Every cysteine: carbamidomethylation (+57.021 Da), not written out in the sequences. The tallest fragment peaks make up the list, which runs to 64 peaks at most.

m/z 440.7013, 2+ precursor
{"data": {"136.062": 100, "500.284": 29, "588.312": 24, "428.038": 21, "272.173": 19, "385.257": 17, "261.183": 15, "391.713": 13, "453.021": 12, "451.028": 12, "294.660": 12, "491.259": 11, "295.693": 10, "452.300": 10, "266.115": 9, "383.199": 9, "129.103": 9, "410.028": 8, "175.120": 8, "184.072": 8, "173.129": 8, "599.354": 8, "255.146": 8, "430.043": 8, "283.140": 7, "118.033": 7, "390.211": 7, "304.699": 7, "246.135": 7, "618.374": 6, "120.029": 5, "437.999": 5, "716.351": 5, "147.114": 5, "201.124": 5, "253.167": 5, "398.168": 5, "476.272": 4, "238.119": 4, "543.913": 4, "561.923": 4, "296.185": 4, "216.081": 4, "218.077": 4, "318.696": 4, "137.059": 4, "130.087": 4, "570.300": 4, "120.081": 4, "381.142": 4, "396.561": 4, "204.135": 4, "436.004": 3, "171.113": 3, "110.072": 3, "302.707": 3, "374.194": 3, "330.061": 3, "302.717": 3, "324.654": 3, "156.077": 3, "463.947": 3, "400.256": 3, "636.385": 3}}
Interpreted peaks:
175.120	y1 +R
272.173	y2 +P
385.257	y3 +I
500.284	y4 +D
599.354	y5 +V
255.146	y2-NH3
184.072	b2-H3PO4
283.140	b3-H3PO4
398.168	b4-H3PO4
391.713	precursor-H3PO4^2
Putative peptide: S[+79.9663]NVDIPR (firm, 99%)
Modifications: phosphorylation on S1 | Molecular formula: C33H58N11O15P | Theoretical neutral mass: 879.3851 Da | Bonds covered: 5 of 6 | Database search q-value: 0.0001 | Source protein: Membrane-associated phosphatidylinositol transfer protein 2 (PITPNM2, Q9BZ72) | Taxon: Homo sapiens | Residues the ladder does not order: S1-N2

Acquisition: The material is from Homo sapiens. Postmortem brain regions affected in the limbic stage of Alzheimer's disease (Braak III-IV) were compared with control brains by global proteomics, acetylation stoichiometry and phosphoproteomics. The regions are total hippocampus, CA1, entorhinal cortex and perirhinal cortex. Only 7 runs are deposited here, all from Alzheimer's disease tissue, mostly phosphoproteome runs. Experimental condition: material: brain tissue, perirhinal cortex; clinical group: Alzheimer's disease (Braak stage III-IV); extract: Fe(III)-IMAC phosphopeptide enrichment. Digestion of the proteins employed trypsin. Run on Q Exactive HF, fragmented with HCD.